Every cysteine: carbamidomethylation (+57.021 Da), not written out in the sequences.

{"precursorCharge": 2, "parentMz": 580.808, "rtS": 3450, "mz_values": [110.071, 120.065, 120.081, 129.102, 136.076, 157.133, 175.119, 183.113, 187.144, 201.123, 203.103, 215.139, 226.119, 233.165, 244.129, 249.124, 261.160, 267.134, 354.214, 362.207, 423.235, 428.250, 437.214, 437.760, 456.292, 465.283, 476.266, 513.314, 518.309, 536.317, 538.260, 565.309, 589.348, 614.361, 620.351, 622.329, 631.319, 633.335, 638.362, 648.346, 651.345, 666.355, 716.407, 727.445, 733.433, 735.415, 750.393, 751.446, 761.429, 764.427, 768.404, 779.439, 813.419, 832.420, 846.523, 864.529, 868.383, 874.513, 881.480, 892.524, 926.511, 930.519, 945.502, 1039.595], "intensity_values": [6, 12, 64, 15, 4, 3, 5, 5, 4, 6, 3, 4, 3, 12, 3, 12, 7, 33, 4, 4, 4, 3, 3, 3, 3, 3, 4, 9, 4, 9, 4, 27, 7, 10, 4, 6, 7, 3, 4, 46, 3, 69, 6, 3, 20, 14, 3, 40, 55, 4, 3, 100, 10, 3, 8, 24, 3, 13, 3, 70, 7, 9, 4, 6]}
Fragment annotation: y8 at 930.519, y5 at 589.348, y1 at 175.119, y4 at 476.266, a2 at 203.103
Best match: TENNLIMGIR (good, 90%)
PTMs: none | Formula: C48H85N15O16S | Calculated monoisotopic mass: 1159.6019 Da | Matched intensity: 3% | Neutral mass: 1159.601 Da | Residues whose order the peaks leave open: T1-E2, N3-L5, M7-I9

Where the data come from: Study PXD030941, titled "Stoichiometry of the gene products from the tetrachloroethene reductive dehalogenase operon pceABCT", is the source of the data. Protease: trypsin. Which instrument? Orbitrap Exploris 480.